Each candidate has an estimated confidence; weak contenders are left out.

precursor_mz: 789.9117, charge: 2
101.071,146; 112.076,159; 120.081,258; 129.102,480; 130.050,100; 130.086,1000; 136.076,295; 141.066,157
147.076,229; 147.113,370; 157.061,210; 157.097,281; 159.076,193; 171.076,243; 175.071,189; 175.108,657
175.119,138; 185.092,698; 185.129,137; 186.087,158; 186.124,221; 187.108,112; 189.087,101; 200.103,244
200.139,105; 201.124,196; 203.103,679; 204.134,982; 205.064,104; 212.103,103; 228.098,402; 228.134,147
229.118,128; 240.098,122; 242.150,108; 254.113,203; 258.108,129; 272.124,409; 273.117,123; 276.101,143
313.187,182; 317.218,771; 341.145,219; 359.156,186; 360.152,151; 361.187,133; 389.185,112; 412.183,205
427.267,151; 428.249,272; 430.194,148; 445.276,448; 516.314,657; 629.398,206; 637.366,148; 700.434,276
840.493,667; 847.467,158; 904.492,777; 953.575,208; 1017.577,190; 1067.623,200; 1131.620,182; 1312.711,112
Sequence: TTSSANLGM[Oxidation]ALAQLGK
Conf.: almost certain
Chemical formula: C65H115N19O24S
Calculated mass: 1577.8083 Da
Cleavages seen: 12 of 15
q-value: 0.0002
Matched peaks: 101.071 = Imm-Q, 129.102 = y1-H2O+, 130.086 = y1-NH3+, 141.066 = int SA-H2O, 147.076 = int SS-CO, 147.113 = y1+, 157.061 = int SS-H2O, 159.076 = int SA, 171.076 = int TS-H2O, 175.071 = int SS, 175.108 = a2+, 185.092 = b2-H2O+, 185.129 = int AL, 186.087 = int AN, 186.124 = y2-H2O+, 187.108 = y2-NH3+, 189.087 = int TS, 200.103 = int AQ, 200.139 = int NL-CO, 203.103 = b2+, 204.134 = y2+, 205.064 = int GM[Oxidation], 228.134 = int NL, 242.150 = int QL, 272.124 = b3-H2O+, 273.117 = int SAN, 276.101 = int GM[Oxidation]A, 313.187 = int LAQ, 317.218 = y3+, 359.156 = b4-H2O+, 360.152 = int SSAN, 389.185 = int LGM[Oxidation]A, 427.267 = y4-H2O+, 428.249 = y4-NH3+, 430.194 = b5-H2O+, 445.276 = y4+, 516.314 = y5+, 629.398 = y6+, 700.434 = y7+, 840.493 = y9-CH4SO+, 847.467 = y8+, 904.492 = y9+, 953.575 = y10-CH4SO+, 1017.577 = y10+, 1067.623 = y11-CH4SO+, 1131.620 = y11+

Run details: Sample species: Synechococcus elongatus PCC 7942 = FACHB-805. Protease for the digest: trypsin. MS used: Q Exactive.